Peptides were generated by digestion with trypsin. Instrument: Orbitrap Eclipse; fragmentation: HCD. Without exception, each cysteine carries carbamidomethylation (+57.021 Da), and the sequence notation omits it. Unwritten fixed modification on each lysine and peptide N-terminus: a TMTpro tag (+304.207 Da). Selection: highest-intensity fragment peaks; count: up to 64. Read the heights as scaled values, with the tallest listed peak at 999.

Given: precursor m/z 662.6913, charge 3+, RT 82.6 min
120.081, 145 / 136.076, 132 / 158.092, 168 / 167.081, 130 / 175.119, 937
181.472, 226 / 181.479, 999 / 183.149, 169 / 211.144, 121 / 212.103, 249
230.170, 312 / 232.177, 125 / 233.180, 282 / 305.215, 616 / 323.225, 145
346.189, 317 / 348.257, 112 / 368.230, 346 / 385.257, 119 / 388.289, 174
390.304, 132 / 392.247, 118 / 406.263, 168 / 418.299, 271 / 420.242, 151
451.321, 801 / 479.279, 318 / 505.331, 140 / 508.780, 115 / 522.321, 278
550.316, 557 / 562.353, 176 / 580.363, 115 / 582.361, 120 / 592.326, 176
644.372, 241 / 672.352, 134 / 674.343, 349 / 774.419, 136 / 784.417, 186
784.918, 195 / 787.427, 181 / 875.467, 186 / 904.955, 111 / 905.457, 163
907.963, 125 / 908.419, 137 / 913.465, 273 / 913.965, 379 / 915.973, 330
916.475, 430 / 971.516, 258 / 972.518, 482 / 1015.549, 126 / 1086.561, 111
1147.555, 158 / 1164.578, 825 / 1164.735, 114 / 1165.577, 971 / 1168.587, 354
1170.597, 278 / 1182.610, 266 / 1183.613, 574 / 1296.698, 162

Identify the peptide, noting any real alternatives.
DRDIPNPTETSAPLR
Conf.: 99%
Runners-up: nothing close

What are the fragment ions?
158.092 y1-NH3, 175.119 y1, 305.215 intact tag, 346.189 b3++, 368.230 y3-NH3, 385.257 y3, 392.247 a1, 420.242 b1, 644.372 y6, 674.343 b3-NH3, 787.427 b4-NH3, 971.516 y9, 1015.549 b6, 1165.577 y11-NH3, 1182.610 y11